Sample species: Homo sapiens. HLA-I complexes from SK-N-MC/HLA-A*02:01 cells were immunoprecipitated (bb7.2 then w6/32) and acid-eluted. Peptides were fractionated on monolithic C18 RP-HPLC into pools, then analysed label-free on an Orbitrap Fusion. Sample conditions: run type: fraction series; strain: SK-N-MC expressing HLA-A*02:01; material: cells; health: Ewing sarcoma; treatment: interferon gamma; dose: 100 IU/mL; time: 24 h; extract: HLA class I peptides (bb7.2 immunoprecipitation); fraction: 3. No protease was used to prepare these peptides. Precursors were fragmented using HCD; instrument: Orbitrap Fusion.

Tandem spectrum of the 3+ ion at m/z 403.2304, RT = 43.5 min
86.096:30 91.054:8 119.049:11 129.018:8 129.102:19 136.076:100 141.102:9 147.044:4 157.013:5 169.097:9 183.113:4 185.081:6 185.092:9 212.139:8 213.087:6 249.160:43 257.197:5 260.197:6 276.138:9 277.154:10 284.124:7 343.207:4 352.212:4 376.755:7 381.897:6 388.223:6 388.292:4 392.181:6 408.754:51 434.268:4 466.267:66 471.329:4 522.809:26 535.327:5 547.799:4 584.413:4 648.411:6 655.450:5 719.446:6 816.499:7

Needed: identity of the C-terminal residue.
L/I, that is, leucine or isoleucine.

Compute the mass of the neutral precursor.
M = (m/z − 1.00728) × 3 = 1206.669 Da.

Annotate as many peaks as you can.
260.20: y2; 388.29: y3; 535.33: y4; 648.41: y5; 719.45: y6; 816.50: y7; 408.75: y7^2; 466.27: y8^2; 522.81: y9^2; 277.15: b2; 392.18: b3; 471.33: y4-CH4SO; 584.41: y5-CH4SO; 655.45: y6-CH4SO; 376.76: y7-CH4SO^2; 434.27: y8-CH4SO^2; 249.16: a2; 381.90: precursor-CH4SO^3; 141.10: int(PA-CO); 169.10: int(PA); 185.09: int(DP-CO); 213.09: int(DP); 257.20: int(KK); 276.14: int(M(ox)K); 284.12: int(DPA); 86.10: Imm-L/I; 136.08: Imm-Y

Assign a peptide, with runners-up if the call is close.
YIDPAIM(ox)KKL
ID confidence: 99%

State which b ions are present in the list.
b2 and b3.

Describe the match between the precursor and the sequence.
Expected m/z 403.2300; deviation +0.9 ppm.